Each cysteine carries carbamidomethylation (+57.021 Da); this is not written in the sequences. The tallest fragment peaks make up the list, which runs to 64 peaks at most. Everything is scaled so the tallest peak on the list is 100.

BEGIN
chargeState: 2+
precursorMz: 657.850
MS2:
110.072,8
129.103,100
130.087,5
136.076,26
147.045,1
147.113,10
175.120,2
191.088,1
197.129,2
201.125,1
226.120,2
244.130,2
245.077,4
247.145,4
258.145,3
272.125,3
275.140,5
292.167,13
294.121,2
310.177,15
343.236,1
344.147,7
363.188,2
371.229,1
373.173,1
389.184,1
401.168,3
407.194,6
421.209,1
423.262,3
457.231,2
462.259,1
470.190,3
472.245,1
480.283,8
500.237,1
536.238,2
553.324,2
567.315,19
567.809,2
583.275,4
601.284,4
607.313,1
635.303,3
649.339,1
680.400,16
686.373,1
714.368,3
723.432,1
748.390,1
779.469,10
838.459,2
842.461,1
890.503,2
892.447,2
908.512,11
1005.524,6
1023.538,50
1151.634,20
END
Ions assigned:
- 129.103: y1-H2O+
- 130.087: y1-NH3+
- 136.076: immonium Y
- 147.113: y1+
- 201.125: int. IS
- 244.130: int. KD
- 245.077: int. DE
- 258.145: int. ISG
- 275.140: b2-NH3+
- 292.167: b2+
- 310.177: y2+
- 344.147: int. DEV
- 371.229: int. ISGL
- 373.173: int. KDE
- 389.184: b3-H2O+
- 407.194: b3+
- 421.209: int. SGLY
- 423.262: y3+
- 457.231: int. DEVI
- 472.245: int. KDEV
- 480.283: y4+
- 536.238: b4+
- 567.315: y5+
- 567.809: y10-NH3++
- 607.313: a5+
- 635.303: b5+
- 649.339: parent-NH3++
- 680.400: y6+
- 748.390: b6+
- 779.469: y7+
- 890.503: y8-H2O+
- 892.447: b8+
- 908.512: y8+
- 1005.524: b9+
- 1023.538: y9+
- 1151.634: y10+
Putative peptide: YKDEVISGLYK
How sure: secure, 99%
Other contenders: none
Modified residues: none | Formula: C61H95N13O19 | Monoisotopic mass: 1313.6867 Da | Share of listed intensity explained: 87% | Source protein: Dihydrolipoyl dehydrogenase (pdhD, A0ABY3Z8M6) | Protein positions: 90-100 | Species: Streptomyces rimosus | Neutral mass: 1313.685 Da

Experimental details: The biological source of the sample is Streptomyces rimosus subsp. rimosus. The sample: material: cells. Proteins were proteolysed with trypsin. Measured on Q Exactive HF. Multiply charged fragments may be listed at their singly charged m/z, since the data were charge-deconvoluted.